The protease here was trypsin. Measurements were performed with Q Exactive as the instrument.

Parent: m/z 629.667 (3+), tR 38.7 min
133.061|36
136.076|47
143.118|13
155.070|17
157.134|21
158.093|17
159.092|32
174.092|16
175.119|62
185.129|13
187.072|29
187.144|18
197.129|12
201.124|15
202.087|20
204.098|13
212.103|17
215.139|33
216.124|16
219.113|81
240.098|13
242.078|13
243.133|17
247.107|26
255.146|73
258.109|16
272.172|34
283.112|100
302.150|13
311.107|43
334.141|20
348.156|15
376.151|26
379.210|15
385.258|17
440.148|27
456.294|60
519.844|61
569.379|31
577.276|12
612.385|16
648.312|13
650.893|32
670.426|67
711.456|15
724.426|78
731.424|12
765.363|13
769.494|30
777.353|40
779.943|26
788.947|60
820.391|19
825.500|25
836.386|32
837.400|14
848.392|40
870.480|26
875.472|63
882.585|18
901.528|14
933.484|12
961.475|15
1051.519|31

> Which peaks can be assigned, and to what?
| m/z | ion |
|---|---|
| 175.12 | y1 |
| 272.17 | y2 |
| 385.26 | y3 |
| 456.29 | y4 |
| 569.38 | y5 |
| 670.43 | y6 |
| 769.49 | y7 |
| 882.59 | y8 |
| 519.84 | y9++ |
| 650.89 | y11++ |
| 724.43 | y12++ |
| 788.95 | y13++ |
| 870.48 | y14++ |
| 311.11 | b2 |
| 440.15 | b3 |
| 158.09 | y1-NH3 |
| 255.15 | y2-NH3 |
| 779.94 | y13-H2O++ |
| 247.11 | b2-CH4SO |
| 376.15 | b3-CH4SO |
| 283.11 | a2 |
| 157.13 | int(LA-CO) |
| 185.13 | int(LA) |
| 187.14 | int(TL-CO) |
| 197.13 | int(TL-H2O) |
| 201.12 | int(VT) |
| 215.14 | int(TL) |
| 136.08 | imm. Y |

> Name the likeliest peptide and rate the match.
#1 M(ox)YEFFDRLVTLALPR	99%